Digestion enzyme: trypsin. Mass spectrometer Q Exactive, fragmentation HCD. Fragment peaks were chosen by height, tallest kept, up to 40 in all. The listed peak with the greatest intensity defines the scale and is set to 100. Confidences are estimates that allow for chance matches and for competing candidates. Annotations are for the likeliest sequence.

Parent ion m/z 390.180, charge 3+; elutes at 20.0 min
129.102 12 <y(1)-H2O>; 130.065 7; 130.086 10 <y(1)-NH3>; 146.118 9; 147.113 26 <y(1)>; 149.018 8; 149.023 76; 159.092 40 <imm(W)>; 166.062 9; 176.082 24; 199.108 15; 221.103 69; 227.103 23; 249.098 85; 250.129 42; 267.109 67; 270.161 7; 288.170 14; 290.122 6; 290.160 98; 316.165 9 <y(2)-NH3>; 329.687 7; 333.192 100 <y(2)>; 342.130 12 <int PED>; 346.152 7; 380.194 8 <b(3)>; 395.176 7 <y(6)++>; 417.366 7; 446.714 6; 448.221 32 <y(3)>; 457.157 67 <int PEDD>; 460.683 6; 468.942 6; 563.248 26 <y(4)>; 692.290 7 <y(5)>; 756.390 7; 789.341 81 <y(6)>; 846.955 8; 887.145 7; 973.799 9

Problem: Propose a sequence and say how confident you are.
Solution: {"IEHPEDDWK": "99%"}

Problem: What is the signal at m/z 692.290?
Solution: m/z 692.290 is y(5): the last 5 residues (EDDWK), charge 1+.